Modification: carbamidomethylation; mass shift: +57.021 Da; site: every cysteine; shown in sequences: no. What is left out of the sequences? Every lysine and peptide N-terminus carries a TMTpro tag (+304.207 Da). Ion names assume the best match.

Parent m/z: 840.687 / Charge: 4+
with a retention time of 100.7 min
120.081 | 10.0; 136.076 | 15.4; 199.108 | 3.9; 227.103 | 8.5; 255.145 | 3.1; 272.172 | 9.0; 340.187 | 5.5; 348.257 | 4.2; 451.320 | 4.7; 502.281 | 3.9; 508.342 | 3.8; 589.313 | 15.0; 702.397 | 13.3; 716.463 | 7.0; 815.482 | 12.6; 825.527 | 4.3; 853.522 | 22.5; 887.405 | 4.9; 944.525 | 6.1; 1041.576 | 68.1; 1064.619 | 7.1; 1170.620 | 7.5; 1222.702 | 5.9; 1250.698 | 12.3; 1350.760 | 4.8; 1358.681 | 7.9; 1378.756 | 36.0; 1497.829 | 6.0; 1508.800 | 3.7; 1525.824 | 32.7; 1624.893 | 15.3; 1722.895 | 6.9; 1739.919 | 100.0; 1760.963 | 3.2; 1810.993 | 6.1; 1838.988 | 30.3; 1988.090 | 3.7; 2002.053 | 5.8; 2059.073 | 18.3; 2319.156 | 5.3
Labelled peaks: 272.17: y2; 502.28: y4; 589.31: y5; 702.40: y6; 815.48: y7; 944.53: y8; 1041.58: y9; 1170.62: y10; 1358.68: y12; 716.46: b4; 853.52: b5; 1064.62: b7; 1250.70: b8; 1378.76: b9; 1525.82: b10; 1624.89: b11; 1739.92: b12; 1838.99: b13; 2002.05: b14; 2059.07: b15; 2319.16: b17; 255.15: y2-17; 1508.80: b10-17; 1722.90: b12-17; 825.53: a5; 1222.70: a8; 1350.76: a9; 1497.83: a10; 1810.99: a13; 199.11: internal-EP-28; 227.10: internal-EP; 340.19: internal-PEL; 120.08: immonium F; 136.08: immonium Y
What it could be:
1. QLGLHPNWQFVDVYGMEPELLSMVPR (99%)
Modified residues: only the fixed ones
Monoisotopic mass: 3358.7167 Da
Explained intensity: 95%
Cleavages seen: 19 of 25
Source protein: Ubiquitin carboxyl-terminal hydrolase isozyme L3 (Uchl3, Q91Y78)
Organism: Rattus norvegicus
Neutral mass: 3358.719 Da
Residues the ladder does not order: Q1-L4, P6-N7, M23-V24, P25-R26

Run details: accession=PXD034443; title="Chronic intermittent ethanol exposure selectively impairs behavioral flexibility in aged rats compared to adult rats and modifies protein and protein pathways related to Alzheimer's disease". Sample origin: Rattus norvegicus. The proteins were cleaved with trypsin. Instrument | Q Exactive HF.